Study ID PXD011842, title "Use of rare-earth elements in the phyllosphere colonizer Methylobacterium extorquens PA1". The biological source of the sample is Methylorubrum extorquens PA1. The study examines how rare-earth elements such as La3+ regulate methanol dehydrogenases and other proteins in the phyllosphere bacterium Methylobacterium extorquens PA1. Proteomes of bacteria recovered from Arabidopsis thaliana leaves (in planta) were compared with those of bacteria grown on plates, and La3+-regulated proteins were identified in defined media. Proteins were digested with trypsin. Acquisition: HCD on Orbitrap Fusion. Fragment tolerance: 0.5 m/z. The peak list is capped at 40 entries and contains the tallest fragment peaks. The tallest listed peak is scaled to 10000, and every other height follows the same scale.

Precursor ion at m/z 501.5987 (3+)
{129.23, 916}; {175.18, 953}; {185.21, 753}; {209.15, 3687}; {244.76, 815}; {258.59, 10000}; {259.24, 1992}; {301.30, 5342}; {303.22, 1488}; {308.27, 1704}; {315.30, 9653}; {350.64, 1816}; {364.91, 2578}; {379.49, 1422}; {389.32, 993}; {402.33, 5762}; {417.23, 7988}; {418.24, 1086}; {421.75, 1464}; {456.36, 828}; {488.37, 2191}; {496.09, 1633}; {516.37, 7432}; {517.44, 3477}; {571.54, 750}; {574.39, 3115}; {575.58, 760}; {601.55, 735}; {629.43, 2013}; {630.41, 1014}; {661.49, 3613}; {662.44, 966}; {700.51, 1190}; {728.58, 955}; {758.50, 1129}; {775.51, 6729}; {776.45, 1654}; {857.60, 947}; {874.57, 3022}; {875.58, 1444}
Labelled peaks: y1 = 175.18; y3 = 303.22; y4 = 402.33; y6 = 574.39; y7 = 661.49; y8 = 775.51; y9 = 874.57; b2 = 209.15; b4 = 417.23; b5 = 516.37; b5^2 = 258.59; b6^2 = 315.30; b7 = 728.58; b7^2 = 364.91; b8^2 = 421.75; y8-18^2 = 379.49; a4 = 389.32; a5 = 488.37; b9-18^2 or y14^3 = 456.36; b6 or b13^2 = 629.43; precursor-18^3 = 496.09; b4+i = 418.24; y6+i = 575.58; y7+i = 662.44; y8+i = 776.45; y9+i = 875.58
ID: HAAHVLVNSGDVGAR
Est. probability: 99%
Molecular formula: C63H103N23O20 | Precursor mass error: -0.5 ppm | Share of listed intensity explained: 79% | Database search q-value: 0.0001 | Precursor neutral mass: 1501.774 Da